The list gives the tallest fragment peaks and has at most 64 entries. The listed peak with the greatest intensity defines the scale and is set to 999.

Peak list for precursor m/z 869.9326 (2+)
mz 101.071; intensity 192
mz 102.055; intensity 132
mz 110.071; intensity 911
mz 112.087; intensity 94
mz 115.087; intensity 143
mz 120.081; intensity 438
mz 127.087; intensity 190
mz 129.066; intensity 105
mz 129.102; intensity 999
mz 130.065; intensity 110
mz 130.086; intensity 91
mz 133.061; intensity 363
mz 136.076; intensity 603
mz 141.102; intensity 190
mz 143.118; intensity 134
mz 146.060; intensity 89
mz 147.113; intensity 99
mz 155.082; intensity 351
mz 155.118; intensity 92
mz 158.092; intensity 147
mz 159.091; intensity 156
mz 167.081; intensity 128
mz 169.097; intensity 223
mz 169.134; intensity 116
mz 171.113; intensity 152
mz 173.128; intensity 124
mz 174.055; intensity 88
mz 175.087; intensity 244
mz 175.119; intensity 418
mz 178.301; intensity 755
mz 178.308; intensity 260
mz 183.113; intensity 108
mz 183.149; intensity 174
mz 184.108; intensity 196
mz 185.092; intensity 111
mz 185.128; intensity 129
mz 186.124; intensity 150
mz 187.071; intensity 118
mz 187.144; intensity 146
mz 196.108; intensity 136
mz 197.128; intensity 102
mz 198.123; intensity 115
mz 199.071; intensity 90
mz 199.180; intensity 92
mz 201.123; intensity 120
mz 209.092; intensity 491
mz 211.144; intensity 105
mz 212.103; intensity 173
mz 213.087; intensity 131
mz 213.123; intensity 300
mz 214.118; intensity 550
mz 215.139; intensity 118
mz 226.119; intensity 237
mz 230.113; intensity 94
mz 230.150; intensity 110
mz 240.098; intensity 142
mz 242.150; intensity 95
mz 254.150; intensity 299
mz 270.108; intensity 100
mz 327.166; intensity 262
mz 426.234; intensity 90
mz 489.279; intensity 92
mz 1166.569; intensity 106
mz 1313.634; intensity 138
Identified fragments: y1 +R (175.119), y4 +NLS (489.279), y11 (1166.569), y12 +F (1313.634), b2 +[+42.0106]-AV (213.123), b3 +N (327.166), b4 +V (426.234), y1-NH3 (158.092), a2 (185.128), imm. E (102.055), imm. R-NH3 (112.087), imm. F (120.081)
Peptide: [+42.0106]-AVNVFSTSATTENLSR [0.90]
Modifications: acetylation on the N-terminus; Elemental formula: C73H119N21O28; Cleavages seen: 6 of 15; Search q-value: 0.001; From protein: Microtubule-associated protein RP/EB family member 1 (O3P69_002123, A0AAW0V705); Protein positions: 2-17; Taxon: Scylla paramamosain; Measured neutral mass: 1737.851 Da; Residues whose order the peaks leave open: A1-V2, S6-E12, N13-S15

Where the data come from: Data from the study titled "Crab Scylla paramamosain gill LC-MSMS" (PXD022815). This sample is of Scylla paramamosain origin. Gill proteins extracted with 8 M urea and sonication, cleaned up, separated by SDS-PAGE in five fractions, in-gel trypsin digestion, fractions pooled; C18 nanoLC with 194 min gradient on Orbitrap Fusion Lumos, DDA HCD; MaxQuant LFQ. The protease used was trypsin. Fragmentation by HCD; spectra measured on Orbitrap Fusion Lumos.